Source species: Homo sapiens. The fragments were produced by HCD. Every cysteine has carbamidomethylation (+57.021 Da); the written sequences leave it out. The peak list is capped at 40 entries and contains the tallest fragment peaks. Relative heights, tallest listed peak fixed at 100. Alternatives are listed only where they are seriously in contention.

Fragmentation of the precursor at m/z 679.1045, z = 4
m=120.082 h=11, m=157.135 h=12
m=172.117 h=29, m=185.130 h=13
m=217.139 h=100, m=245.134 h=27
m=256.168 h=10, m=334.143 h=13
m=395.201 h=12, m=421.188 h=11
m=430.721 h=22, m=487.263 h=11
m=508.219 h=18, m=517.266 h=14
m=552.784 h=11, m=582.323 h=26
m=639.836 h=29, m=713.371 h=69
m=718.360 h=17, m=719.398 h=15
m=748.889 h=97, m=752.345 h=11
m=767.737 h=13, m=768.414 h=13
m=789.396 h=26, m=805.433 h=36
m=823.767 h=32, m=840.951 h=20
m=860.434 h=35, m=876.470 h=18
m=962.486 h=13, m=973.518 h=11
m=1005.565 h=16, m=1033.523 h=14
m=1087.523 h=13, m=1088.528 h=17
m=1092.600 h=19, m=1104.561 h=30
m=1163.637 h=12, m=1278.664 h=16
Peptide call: MIPAHDSPLAALAFDASGTKLATASEK - 0.99
Mods: none
Monoisotopic mass: 2712.3793 Da
Error: +3.5 ppm
Matched intensity: 78%
Backbone bonds with an ion: 13 of 26
Protein: WD repeat domain phosphoinositide-interacting protein 2 (WIPI2, Q9Y4P8)
Protein positions: 197-223
Fragment matches:
719.40: y7
1005.57: y10
1092.60: y11
1163.64: y12
582.32: y12 2+
1278.66: y13
639.84: y13 2+
713.37: y14 2+
748.89: y15 2+
805.43: y16 2+
840.95: y17 2+
876.47: y18 2+
767.74: y23 3+
823.77: y25 3+
245.13: b2
752.35: b7
962.49: b9
1033.52: b10
517.27: b10 2+
1104.56: b11
552.78: b11 2+
217.14: a2
157.14: internal-LA-CO
185.13: internal-LA
256.17: internal-LAA
334.14: internal-AFD
421.19: internal-PAHD
508.22: internal-PAHDS
120.08: imm(F)